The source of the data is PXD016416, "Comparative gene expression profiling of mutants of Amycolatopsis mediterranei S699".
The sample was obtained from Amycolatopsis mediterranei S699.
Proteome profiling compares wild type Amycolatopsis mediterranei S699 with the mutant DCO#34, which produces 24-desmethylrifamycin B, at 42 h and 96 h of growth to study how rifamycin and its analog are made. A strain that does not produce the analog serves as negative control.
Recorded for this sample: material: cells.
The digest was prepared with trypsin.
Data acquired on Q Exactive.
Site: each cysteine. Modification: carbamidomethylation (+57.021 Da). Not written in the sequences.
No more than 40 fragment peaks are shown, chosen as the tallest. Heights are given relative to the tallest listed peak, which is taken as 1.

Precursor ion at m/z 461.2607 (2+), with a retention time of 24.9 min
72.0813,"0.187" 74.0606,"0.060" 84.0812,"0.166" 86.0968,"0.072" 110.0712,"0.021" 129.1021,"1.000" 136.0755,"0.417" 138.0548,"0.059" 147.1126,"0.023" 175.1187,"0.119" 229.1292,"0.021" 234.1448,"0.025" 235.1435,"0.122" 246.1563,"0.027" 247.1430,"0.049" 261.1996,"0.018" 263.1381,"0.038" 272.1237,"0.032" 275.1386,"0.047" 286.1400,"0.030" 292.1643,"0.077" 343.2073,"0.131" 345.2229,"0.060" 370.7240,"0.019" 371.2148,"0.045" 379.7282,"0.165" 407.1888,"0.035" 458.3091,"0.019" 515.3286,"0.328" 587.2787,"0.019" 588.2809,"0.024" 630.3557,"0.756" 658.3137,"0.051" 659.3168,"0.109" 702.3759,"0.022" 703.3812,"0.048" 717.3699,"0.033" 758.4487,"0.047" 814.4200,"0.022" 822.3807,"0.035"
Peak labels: {"Imm-V": 72.0813, "Imm-K-NH3": 84.0812, "Imm-L/I": 86.0968, "Imm-Y": 136.0755, "y1": 175.1187, "y2-NH3": 229.1292, "y2": 246.1563, "b2-NH3": 275.1386, "DGI internal": 286.1400, "b2": 292.1643, "y3": 345.2229, "y7-H2O 2+": 370.7240, "y7-NH3 2+": 371.2148, "y7 2+": 379.7282, "b3": 407.1888, "y4": 458.3091, "y5": 515.3286, "y6": 630.3557, "y7": 758.4487}
ID: YKDGIVAR (0.99)
Modified residues: none; Calculated mass: 920.5080 Da; Error: -1.2 ppm; Backbone bonds with an ion: 7 of 7; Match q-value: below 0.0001; Protein: Dihydrolipoyl dehydrogenase (RAM_11050, A0A9R0NU49); Residues: 87-94; Organism: Amycolatopsis mediterranei